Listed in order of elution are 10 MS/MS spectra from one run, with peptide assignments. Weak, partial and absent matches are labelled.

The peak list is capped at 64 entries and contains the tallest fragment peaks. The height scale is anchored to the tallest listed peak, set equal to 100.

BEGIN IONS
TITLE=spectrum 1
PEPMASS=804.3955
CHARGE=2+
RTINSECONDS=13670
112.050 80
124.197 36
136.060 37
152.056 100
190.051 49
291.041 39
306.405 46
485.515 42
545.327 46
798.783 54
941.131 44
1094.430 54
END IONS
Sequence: [Acetyl]-M[Oxidation]ESTTDVIQPISTK
Match probability: 45%
Measured neutral mass: 1606.776 Da
Matched peaks: 190.051 (b1), 545.327 (y5)

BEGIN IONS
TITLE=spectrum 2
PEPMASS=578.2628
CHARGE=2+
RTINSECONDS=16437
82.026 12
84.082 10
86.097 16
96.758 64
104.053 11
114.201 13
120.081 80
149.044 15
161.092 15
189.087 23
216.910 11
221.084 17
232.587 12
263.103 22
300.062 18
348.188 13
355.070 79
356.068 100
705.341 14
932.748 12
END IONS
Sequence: STFDELDSNK
Match probability: 75%
Measured neutral mass: 1154.511 Da
Matched peaks: 84.082 (imm. K-17), 86.097 (imm. L/I), 120.081 (imm. F), 161.092 (a2), 189.087 (b2), 348.188 (y3), 705.341 (y6)

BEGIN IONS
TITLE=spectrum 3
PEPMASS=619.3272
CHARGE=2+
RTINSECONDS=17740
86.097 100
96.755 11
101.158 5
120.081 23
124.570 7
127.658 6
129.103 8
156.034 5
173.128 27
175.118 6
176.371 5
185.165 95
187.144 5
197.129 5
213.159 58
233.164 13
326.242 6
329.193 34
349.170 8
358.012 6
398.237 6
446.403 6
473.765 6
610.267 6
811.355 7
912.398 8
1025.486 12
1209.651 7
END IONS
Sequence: IVLTNSNFKSD
Match probability: 50%
Measured neutral mass: 1236.640 Da
Matched peaks: 86.097 (imm. L/I), 120.081 (imm. F), 185.165 (a2), 213.159 (b2), 326.242 (b3), 349.170 (y3), 811.355 (y7), 912.398 (y8), 1025.486 (y9)

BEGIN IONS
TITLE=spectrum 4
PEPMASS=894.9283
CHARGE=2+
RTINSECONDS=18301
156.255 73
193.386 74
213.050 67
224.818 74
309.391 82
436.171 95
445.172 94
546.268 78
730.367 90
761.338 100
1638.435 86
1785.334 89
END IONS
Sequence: [Gln->pyro-Glu]-QFEGINKEVNTNQER
Match probability: 50%
Measured neutral mass: 1787.842 Da
Matched peaks: 445.172 (b4), 546.268 (y4)

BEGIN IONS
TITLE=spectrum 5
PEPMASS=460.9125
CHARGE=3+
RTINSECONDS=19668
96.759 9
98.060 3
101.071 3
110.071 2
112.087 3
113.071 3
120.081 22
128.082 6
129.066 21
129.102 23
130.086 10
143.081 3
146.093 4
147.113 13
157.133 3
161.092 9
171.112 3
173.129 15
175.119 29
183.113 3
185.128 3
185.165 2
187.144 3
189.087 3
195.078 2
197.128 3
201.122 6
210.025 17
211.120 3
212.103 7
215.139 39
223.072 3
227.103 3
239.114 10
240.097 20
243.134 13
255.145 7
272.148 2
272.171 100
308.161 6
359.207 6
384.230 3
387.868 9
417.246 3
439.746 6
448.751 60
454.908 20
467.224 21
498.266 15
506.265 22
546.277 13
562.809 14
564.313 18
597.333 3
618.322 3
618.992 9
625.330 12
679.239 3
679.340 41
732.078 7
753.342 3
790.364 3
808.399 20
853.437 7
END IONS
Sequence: no reliable match
Measured neutral mass: 1379.716 Da

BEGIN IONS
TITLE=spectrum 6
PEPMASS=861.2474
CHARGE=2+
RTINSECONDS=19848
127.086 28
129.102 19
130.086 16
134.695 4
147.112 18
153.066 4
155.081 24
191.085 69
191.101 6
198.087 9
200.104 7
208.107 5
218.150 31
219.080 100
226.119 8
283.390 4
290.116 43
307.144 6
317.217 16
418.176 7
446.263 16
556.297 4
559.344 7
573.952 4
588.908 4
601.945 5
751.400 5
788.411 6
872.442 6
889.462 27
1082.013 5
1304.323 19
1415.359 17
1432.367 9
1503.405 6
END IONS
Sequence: unknown
Measured neutral mass: 1720.480 Da

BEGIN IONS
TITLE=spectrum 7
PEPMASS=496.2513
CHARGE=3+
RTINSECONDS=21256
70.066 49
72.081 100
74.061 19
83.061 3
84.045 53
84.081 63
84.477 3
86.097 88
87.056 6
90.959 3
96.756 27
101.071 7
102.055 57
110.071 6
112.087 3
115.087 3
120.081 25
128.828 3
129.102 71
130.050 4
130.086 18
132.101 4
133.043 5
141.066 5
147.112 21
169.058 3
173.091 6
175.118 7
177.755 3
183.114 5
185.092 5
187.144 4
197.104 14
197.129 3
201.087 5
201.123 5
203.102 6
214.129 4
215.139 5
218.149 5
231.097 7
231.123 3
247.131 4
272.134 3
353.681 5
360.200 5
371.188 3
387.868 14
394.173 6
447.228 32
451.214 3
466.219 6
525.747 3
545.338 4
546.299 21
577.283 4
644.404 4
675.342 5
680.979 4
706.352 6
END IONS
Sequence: KHQAFEAEVSANR
Match probability: 90%
Mods: none | Formula: C63H99N21O21 | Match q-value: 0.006 | Measured neutral mass: 1485.732 Da
Matched peaks: 72.081 (imm. V), 84.045 (imm. E-18), 84.081 (imm. K-17), 87.056 (imm. N), 101.071 (imm. Q), 102.055 (imm. E), 110.071 (imm. H), 112.087 (imm. R-17), 120.081 (imm. F), 175.118 (y1), 272.134 (y2-17), 360.200 (y3), 371.188 (b6(2+)), 447.228 (y4), 546.299 (y5), 675.342 (y6)

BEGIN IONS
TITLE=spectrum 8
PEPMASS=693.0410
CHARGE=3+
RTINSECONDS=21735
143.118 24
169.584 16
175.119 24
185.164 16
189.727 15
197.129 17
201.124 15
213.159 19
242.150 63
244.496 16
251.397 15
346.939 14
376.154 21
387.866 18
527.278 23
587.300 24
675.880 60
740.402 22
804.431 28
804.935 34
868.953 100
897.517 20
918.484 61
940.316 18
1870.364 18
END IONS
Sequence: AGIVEQEALIVNPNRSNPR
Match probability: 90%
Mods: none | Formula: C88H149N29O29 | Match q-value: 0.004 | Measured neutral mass: 2076.101 Da
Matched peaks: 175.119 (y1), 185.164 (internal IV-28), 213.159 (internal IV), 242.150 (b3), 527.278 (y9(2+)), 675.880 (y12(2+)), 740.402 (y13(2+)), 804.431 (y14(2+)), 804.935 (y14(2+) isotope), 868.953 (y15(2+)), 918.484 (y16(2+))

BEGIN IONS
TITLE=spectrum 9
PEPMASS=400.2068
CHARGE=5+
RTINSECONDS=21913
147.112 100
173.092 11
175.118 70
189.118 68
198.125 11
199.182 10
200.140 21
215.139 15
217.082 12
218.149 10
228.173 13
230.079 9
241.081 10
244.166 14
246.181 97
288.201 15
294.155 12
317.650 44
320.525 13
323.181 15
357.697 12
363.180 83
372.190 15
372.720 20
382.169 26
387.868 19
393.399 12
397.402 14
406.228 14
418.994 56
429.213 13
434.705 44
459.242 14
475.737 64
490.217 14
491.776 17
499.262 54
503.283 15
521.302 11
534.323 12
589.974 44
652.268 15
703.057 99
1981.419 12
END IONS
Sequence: unknown
Measured neutral mass: 1995.998 Da

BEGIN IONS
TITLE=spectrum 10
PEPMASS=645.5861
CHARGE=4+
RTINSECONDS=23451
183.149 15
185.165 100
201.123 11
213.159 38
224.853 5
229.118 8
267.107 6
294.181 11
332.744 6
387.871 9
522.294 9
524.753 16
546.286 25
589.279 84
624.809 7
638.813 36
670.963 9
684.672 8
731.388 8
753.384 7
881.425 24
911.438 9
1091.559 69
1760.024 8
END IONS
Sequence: IVTTDTHELLHEVPLETEEVFK
Match probability: 60%
Measured neutral mass: 2578.315 Da
Matched peaks: 185.165 (a2), 201.123 (internal VT), 213.159 (b2), 229.118 (internal EV), 267.107 (internal HE), 294.181 (y2), 522.294 (y4), 546.286 (y9(2+)), 881.425 (y7), 1091.559 (y9)

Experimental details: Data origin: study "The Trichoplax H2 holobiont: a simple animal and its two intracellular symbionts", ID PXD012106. Source organism: Trichoplax sp. H2. Digestion was done with trypsin. Instrument: Q Exactive, HCD.